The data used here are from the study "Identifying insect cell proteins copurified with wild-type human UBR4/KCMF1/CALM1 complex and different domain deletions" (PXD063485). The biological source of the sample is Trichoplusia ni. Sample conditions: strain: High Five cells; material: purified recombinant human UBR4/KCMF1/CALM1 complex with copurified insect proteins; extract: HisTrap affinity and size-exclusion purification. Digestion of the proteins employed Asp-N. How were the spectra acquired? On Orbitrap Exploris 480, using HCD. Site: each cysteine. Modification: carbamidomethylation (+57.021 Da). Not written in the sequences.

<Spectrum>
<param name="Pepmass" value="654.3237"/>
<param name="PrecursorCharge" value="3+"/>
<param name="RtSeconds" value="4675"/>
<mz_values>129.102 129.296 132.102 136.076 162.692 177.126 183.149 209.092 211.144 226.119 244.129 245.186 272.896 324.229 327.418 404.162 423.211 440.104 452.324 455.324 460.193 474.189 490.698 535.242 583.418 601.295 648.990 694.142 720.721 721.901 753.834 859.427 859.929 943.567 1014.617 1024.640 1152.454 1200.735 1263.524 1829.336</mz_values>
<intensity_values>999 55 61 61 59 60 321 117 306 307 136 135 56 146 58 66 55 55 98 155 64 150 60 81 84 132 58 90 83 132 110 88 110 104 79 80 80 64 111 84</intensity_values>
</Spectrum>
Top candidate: DKCDAGYHASCLKPLLL - near certain, 99%
Modifications: only the fixed ones; Formula: C85H137N23O26S2; Precursor error: -2.7 ppm; Intensity explained: 39%; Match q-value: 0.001; Termini: one end was not made by the enzyme; Order taken from the database: D1-K2, A5-H8, S10-L12, P14-L15
Peak annotations:
  132.102 y1
  136.076 imm Y
  226.119 b2-H2O
  244.129 b2
  245.186 y2
  324.229 internal-PLL
  404.162 b3
  452.324 internal-LKPL
  455.324 y4
  474.189 b8²⁺
  583.418 y5
  721.901 y13²⁺
  753.834 b13²⁺
  859.427 y15²⁺
  859.929 y15²⁺ M+1
  943.567 y8
  1014.617 y9